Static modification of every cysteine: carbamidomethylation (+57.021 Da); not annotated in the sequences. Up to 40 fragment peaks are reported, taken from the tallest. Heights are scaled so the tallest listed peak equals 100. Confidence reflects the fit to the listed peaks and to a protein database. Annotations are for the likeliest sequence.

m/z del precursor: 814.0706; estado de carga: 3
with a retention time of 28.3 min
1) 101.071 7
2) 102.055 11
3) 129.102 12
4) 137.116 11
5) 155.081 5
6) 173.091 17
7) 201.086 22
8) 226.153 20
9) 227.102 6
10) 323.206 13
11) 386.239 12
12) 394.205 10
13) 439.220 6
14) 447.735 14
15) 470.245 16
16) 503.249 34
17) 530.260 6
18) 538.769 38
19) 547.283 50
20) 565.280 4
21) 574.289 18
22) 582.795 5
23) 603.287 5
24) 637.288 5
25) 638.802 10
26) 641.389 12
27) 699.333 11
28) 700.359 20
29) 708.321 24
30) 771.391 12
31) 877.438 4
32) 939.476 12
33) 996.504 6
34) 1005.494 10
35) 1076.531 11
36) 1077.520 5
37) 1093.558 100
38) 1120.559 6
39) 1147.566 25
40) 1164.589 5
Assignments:
- immonium Q, 101.071
- immonium E, 102.055
- int(PG), 155.081
- a2, 173.091
- b2, 201.086
- int(PK), 226.153
- int(EP), 227.102
- int(PPK), 323.206
- y4, 386.239
- int(PGPAA), 394.205
- y11 2+, 470.245
- b10-H2O 2+, 530.260
- y13-NH3 2+, 538.769
- y13 2+, 547.283
- y14-NH3 2+, 574.289
- y14 2+, 582.795
- b11 2+, 603.287
- b12 2+, 638.802
- y8, 700.359
- y9, 771.391
- y11, 939.476
- y12, 996.504
- b23 2+, 1076.531
- b10, 1077.520
- y13, 1093.558
- y24 2+, 1120.559
- y14-NH3, 1147.566
- y14, 1164.589
Call: AEPPKAPEQEQAAPGPAAGGEAPKAA
Conf.: 0.90
Close rivals: none close
Modifications: none; Theoretical neutral mass: 2439.2030 Da; Backbone bonds with an ion: 11 of 25; Protein: Brain acid soluble protein 1 (BASP1, P80723); Position in protein: 98-123; Observed mass: 2439.190 Da; Residues the ladder does not order: A1-E2, P3-E10, P16-A17, G19-A22, K24-A26

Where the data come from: Sample organism: Homo sapiens. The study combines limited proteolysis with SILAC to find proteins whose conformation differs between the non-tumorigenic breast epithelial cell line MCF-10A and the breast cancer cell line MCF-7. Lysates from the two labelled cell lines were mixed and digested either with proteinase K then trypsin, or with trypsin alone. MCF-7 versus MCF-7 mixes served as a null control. Sample details: material: cell lysate; method: SILAC, Q Exactive; silac pair: MCF-10A vs MCF-7. Ions fragmented via HCD.